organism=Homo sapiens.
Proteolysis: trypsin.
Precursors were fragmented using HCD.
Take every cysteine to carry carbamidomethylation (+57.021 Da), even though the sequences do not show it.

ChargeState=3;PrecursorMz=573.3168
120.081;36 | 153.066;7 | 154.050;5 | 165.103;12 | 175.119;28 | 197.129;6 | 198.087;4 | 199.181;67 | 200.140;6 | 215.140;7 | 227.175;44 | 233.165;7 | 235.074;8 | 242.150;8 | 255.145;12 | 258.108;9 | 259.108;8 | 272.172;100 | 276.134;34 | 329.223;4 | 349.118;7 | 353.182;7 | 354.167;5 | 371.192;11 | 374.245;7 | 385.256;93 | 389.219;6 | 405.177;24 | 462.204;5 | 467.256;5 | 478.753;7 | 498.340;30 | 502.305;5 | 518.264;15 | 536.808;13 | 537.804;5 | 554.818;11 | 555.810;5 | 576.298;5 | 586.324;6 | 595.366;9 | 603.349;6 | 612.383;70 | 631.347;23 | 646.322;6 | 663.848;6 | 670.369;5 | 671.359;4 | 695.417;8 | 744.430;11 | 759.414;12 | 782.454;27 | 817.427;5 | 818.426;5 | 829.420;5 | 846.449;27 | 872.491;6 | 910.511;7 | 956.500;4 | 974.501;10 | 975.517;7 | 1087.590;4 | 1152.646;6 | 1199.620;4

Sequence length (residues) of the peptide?
Its length is 14 residues.

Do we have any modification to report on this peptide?
Yes, the following: oxidation on M9.

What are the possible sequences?
1) LLFQELQSM(+15.99)NIIPR - very high, 99%

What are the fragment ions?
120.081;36 [imm. F] | 153.066;7 [?] | 154.050;5 [?] | 165.103;12 [?] | 175.119;28 [y1] | 197.129;6 [?] | 198.087;4 [?] | 199.181;67 [a2] | 200.140;6 [?] | 215.140;7 [?] | 227.175;44 [b2] | 233.165;7 [?] | 235.074;8 [internal-SM(+15.99)] | 242.150;8 [internal-LQ] | 255.145;12 [y2-NH3] | 258.108;9 [internal-QE] | 259.108;8 [?] | 272.172;100 [y2] | 276.134;34 [internal-FQ] | 329.223;4 [?] | 349.118;7 [internal-SM(+15.99)N] | 353.182;7 [internal-QEL-H2O] | 354.167;5 [?] | 371.192;11 [internal-QEL] | 374.245;7 [b3] | 385.256;93 [y3] | 389.219;6 [internal-LFQ] | 405.177;24 [internal-FQE] | 462.204;5 [internal-SM(+15.99)NI] | 467.256;5 [?] | 478.753;7 [y8-H2O^2] | 498.340;30 [y4] | 502.305;5 [b4] | 518.264;15 [internal-LFQE] | 536.808;13 [?] | 537.804;5 [?] | 554.818;11 [?] | 555.810;5 [?] | 576.298;5 [?] | 586.324;6 [?] | 595.366;9 [?] | 603.349;6 [a5] | 612.383;70 [y5] | 631.347;23 [b5] | 646.322;6 [?] | 663.848;6 [y11-H2O^2] | 670.369;5 [?] | 671.359;4 [?] | 695.417;8 [y6-CH4SO] | 744.430;11 [b6] | 759.414;12 [y6] | 782.454;27 [y7-CH4SO] | 817.427;5 [?] | 818.426;5 [?] | 829.420;5 [y7-NH3] | 846.449;27 [y7] | 872.491;6 [b7] | 910.511;7 [y8-CH4SO] | 956.500;4 [y8-H2O] | 974.501;10 [y8] | 975.517;7 [?] | 1087.590;4 [y9] | 1152.646;6 [?] | 1199.620;4 [y10-NH3]

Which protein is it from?
DNA-directed RNA polymerase III subunit RPC2 (POLR3B, Q9NW08), residues 1112 to 1125.

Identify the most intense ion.
You are looking at y2 at m/z 272.172, which corresponds to the last 2 residues (PR), charge 1+.

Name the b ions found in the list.
b2, b3, b4, b5, b6 and b7.